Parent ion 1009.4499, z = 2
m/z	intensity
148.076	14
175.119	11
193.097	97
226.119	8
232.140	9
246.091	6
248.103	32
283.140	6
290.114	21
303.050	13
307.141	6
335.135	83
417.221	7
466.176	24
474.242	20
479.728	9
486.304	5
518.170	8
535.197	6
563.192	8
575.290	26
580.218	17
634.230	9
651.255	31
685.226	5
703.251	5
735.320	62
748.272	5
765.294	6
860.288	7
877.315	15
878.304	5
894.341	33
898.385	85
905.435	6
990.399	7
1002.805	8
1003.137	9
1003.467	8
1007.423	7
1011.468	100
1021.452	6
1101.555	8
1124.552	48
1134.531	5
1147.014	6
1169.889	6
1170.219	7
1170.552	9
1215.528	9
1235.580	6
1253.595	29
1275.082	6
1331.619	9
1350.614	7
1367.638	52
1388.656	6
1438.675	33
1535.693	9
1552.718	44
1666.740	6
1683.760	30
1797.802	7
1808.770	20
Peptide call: [Carbamidomethyl]-YNMNANEILYC[Carbamidomethyl]TGGQGR 0.35; something unlisted 0.65
Precursor neutral mass: 2016.885 Da
Peaks accounted for:
| m/z | ion |
|---|---|
| 175.119 | y1 |
| 193.097 | a1 |
| 232.140 | y2 |
| 246.091 | internal NM |
| 307.141 | a2 |
| 335.135 | b2 |
| 417.221 | y4 |
| 466.176 | b3 |
| 474.242 | y5 |
| 563.192 | b4-NH3 |
| 575.290 | y6 |
| 580.218 | b4 |
| 634.230 | b5-NH3 |
| 651.255 | b5 |
| 735.320 | y7 |
| 748.272 | b6-NH3 |
| 765.294 | b6 |
| 877.315 | b7-NH3 |
| 894.341 | b7 |
| 898.385 | y8 |
| 990.399 | b8-NH3 |
| 1007.423 | b8 |
| 1011.468 | y9 |
| 1124.552 | y10 |
| 1235.580 | y11-H2O |
| 1253.595 | y11 |
| 1350.614 | y12-NH3 |
| 1367.638 | y12 |
| 1438.675 | y13 |
| 1535.693 | y14-NH3 |
| 1552.718 | y14 |
| 1666.740 | y15-NH3 |
| 1683.760 | y15 |
| 1797.802 | y16 |

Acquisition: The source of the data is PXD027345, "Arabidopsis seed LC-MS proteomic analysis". Derived from Arabidopsis thaliana. Conditions of this sample: strain: Columbia-0; material: germinating seeds; genotype: wild type; extract: total protein, chloroform/methanol precipitation, tryptic digest. Digested with trypsin. Instrument: Q Exactive HF (fragmentation by HCD).